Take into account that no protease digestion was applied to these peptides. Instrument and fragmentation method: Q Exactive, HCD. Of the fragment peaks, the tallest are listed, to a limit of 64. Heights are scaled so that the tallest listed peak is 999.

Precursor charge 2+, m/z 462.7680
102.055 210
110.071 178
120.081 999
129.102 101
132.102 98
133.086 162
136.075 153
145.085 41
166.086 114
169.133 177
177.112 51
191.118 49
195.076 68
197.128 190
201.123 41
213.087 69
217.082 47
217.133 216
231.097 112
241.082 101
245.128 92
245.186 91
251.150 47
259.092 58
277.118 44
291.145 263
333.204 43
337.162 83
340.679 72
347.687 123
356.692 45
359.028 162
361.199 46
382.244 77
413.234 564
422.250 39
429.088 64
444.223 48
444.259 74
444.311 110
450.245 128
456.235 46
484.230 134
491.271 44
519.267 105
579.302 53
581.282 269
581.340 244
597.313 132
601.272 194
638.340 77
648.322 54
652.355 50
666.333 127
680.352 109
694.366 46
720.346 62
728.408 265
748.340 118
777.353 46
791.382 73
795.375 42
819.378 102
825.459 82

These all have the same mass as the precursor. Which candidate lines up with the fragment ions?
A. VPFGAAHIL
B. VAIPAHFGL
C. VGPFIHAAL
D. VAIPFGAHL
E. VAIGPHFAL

A

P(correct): 0.99
Fragment assignments: 110.071 is immonium H, 120.081 is immonium F, 132.102 is y1, 169.133 is a2, 197.128 is b2, 245.186 is y2, 337.162 is int(GAAH), 340.679 is b7++, 382.244 is y3, 413.234 is y8++, 444.223 is int(PFGAA), 581.282 is int(PFGAAH), 581.340 is y6, 652.355 is a7, 680.352 is b7, 728.408 is y7, 825.459 is y8